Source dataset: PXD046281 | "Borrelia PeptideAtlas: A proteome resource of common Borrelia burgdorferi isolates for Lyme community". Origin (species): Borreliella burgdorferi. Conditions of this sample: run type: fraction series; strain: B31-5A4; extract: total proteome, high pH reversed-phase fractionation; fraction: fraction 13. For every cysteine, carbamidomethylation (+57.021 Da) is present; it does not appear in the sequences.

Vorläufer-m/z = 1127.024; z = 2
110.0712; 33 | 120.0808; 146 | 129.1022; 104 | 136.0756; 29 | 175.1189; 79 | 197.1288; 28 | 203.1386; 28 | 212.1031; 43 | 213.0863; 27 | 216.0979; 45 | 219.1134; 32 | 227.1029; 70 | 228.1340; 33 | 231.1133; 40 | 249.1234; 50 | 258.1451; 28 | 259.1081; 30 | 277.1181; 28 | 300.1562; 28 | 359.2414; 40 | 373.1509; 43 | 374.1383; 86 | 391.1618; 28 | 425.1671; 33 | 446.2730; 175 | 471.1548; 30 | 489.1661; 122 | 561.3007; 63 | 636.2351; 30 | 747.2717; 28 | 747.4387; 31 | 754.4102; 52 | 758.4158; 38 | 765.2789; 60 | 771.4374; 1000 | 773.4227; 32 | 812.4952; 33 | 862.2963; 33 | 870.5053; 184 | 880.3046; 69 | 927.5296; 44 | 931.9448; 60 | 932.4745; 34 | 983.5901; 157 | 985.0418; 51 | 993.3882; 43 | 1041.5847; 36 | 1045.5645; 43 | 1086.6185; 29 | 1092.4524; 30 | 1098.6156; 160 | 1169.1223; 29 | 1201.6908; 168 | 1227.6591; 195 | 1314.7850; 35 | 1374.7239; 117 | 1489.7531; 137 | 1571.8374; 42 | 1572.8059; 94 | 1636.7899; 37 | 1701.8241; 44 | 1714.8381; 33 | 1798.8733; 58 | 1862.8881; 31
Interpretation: EFNPEM(+15.99)DFEDLVPIDSALR
Confidence: 99%
Modifications: oxidation on M6
Theoretical neutral mass: 2252.0307 Da
Explained intensity: 73%
Bond coverage: 14 of 18
Precursor neutral mass: 2252.033 Da
Peak labels: 120.0808 (immonium F), 175.1189 (y1), 197.1288 (int. VP), 212.1031 (int. NP), 227.1029 (int. PE), 249.1234 (a2), 259.1081 (b2-H2O), 277.1181 (b2), 359.2414 (y3), 373.1509 (b3-H2O), 374.1383 (b3-NH3), 391.1618 (b3), 446.2730 (y4), 489.1661 (int. PEM(+15.99)D), 561.3007 (y5), 636.2351 (int. PEM(+15.99)DF), 747.2717 (b6-NH3), 754.4102 (y7-NH3), 765.2789 (int. PEM(+15.99)DFE), 771.4374 (y7), 862.2963 (b7-NH3), 870.5053 (y8), 931.9448 (y16²⁺), 983.5901 (y9), 1098.6156 (y10), 1227.6591 (y11), 1374.7239 (y12), 1489.7531 (y13), 1572.8059 (y14-CH4SO), 1636.7899 (y14), 1701.8241 (y15-CH4SO), 1798.8733 (y16-CH4SO), 1862.8881 (y16)